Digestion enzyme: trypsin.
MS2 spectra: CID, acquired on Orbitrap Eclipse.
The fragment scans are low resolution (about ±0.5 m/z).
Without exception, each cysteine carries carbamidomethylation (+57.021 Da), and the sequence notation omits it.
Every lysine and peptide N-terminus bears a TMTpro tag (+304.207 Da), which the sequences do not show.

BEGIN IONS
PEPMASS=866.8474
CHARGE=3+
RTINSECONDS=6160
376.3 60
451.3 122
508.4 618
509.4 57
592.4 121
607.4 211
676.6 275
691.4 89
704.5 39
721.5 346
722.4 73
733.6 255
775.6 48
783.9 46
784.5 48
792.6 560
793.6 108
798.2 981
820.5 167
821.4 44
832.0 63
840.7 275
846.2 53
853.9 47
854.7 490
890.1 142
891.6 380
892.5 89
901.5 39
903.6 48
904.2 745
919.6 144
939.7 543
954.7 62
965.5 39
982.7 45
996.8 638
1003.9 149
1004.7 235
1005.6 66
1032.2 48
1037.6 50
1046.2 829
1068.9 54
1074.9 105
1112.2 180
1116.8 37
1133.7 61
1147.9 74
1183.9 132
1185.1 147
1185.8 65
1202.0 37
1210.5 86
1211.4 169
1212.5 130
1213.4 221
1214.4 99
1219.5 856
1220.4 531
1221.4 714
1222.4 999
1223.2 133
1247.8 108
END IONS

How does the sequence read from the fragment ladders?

Precursor at m/z 866.8474 and 3+, hence neutral mass 2597.520 Da.

y series, read from the C-terminus, beginning at water plus a proton (19.018):
y1 451.3: +432.3 = K(+304.21)
y2 508.4: +57.1 = G
y3 607.4: +99.0 = V
y4 721.5: +114.1 = N
y5 792.6: +71.1 = A
y6 891.6: +99.0 = V
y7 1004.7: +113.1 = L/I
y8 1133.7: +129.0 = E
y9 1247.8: +114.1 = N
Gap between the last y ion and the whole peptide (MH+): 1350.7 = unidentified residues

b ladder, read from the N-terminal end, beginning with a proton (1.007):
b1 376.3: +375.3 = A with the terminal +304.21
b3 592.4: +216.1 = a gap, perhaps D + T, or E + S
b4 691.4: +99.0 = V
b5 820.5: +129.1 = E
b6 919.6: +99.1 = V

Given the precursor mass, the b ion at 919.6 and the y ion at 1247.8 break bonds that are 432.1 apart: K(+304.21)

Reading, N- to C-terminus: A[gap 216.1]VEVKNELVANVGK (unresolved stretches are given as masses). I and L are not distinguished.

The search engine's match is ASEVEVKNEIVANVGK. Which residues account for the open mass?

- SE: calculated 216.075, observed 216.1
The peptide's calculated mass is 2597.521 Da.

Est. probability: 99%
Peak assignments: b1+ at 376.3, y1+ at 451.3, y2+ at 508.4, y2+ iso1 at 509.4, b3+ at 592.4, y3+ at 607.4, b7++ at 676.6, b4+ at 691.4, y4-NH3+ at 704.5, y4+ at 721.5, y4+ iso1 at 722.4, b8++ at 733.6, y5-NH3+ at 775.6, y5+ at 792.6, y5+ iso1 at 793.6, b9++ at 798.2, b5+ at 820.5, b5+ iso1 at 821.4, y10++ at 840.7, b10++ at 854.7, y11++ at 890.1, y6+ at 891.6, y6+ iso1 at 892.5, b6-H2O+ at 901.5, b11++ at 904.2, b6+ at 919.6, b12++ at 939.7, y12++ at 954.7, b13++ at 996.8, y7+ at 1004.7, y7+ iso1 at 1005.6, b14++ at 1046.2, y14++ at 1068.9, b15++ at 1074.9, y15++ at 1112.2, y8-NH3+ at 1116.8, y8+ at 1133.7, y9+ at 1247.8